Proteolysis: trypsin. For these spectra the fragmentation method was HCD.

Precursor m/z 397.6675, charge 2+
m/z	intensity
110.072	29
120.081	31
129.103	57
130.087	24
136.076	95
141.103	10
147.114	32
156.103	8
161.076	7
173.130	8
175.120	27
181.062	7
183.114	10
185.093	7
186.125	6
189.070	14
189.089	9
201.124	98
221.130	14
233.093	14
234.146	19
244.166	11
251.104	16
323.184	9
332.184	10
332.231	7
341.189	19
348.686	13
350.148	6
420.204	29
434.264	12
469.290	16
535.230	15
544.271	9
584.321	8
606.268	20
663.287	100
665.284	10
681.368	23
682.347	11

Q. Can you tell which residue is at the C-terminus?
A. Arginine, symbol R.

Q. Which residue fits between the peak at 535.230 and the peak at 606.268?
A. The difference is 71.038, which corresponds to alanine (A), residue mass 71.037.

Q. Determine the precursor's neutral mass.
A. M = (m/z − 1.00728) × 2 = 793.320 Da.

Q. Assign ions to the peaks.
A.
y_1	175.120
y_3	420.204
y_4	535.230
y_5	606.268
y_6	663.287
b_2	189.070
a_2	161.076

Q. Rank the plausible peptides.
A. MGADNMR, near certain
Probable second peptide in the scan: DLYDPDHGKK (3+), giving y_1 147.114, y_3 332.231, y_4 469.290, y_5 584.321, y_6 681.368